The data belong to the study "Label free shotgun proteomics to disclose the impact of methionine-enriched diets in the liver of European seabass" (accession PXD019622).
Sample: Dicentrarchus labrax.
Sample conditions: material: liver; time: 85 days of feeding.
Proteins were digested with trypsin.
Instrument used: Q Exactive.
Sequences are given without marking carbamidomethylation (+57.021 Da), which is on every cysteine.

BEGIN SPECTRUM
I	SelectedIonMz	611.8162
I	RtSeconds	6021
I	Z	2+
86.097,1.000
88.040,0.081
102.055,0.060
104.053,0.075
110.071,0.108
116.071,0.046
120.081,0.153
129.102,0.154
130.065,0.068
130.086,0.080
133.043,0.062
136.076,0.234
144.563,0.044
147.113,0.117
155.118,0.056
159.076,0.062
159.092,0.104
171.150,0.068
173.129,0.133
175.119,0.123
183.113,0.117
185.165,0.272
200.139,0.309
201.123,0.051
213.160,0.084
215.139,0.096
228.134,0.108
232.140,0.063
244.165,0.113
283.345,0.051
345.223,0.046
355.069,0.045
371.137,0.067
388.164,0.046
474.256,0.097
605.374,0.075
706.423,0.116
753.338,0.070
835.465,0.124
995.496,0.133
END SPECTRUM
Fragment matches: 175.119 y1, 232.140 y2, 345.223 y3, 605.374 y5, 706.423 y6, 835.465 y7, 995.496 y8, 228.134 b2, 388.164 b3, 371.137 b3-NH3, 200.139 a2, 86.097 L/I immonium, 102.055 E immonium, 120.081 F immonium, 133.043 C(cam) immonium
Proposed peptides:
* NLCETFLLGR (99%)
Mods: only the fixed ones
Calculated monoisotopic mass: 1221.6176 Da
Source protein: Nuclear factor 7, brain (DLA_It00610, E6ZGB9)
Position in protein: 67-76
Species: Dicentrarchus labrax